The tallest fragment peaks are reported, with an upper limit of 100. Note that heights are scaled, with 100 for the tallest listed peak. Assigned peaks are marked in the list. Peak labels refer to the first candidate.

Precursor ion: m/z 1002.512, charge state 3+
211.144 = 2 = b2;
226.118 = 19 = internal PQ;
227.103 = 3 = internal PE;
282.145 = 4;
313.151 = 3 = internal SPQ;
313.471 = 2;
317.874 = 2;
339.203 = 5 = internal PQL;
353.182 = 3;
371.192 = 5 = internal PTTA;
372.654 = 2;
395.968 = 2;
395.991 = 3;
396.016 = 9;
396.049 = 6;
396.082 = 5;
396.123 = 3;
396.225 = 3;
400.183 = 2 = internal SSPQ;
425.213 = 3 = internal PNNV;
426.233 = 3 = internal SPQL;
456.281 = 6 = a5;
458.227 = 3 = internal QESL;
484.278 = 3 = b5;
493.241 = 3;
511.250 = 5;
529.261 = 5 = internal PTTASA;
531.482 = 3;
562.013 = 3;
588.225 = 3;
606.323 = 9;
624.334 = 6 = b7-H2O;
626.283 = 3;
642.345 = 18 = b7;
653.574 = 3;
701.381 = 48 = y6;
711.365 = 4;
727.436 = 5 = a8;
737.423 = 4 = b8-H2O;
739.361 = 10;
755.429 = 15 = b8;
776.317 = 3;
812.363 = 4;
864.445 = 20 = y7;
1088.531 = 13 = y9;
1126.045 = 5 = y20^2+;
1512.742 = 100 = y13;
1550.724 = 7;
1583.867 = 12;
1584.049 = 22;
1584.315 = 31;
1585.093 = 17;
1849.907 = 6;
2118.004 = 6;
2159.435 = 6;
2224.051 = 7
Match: IPTTASALPESSPQLPNNVSHYPQESLK
Certainty: 90%
Alternative assignments: -
Theoretical neutral mass: 3004.5142 Da | Explained intensity: 59% | Protein: Putative golgi reassembly stacking protein 2 (Grasp2) (A0A3Q0KSK0) | Stretches of unproven order: I1-P2, T3-A5, S6-A7, P9-L15, P16-V19, S20-H21, P23-K28

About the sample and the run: Species of origin: Schistosoma mansoni. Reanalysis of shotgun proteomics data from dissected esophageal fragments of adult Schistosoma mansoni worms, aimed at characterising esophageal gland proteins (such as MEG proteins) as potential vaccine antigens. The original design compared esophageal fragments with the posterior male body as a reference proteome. Protein digestion was performed with trypsin. Run on Q Exactive HF.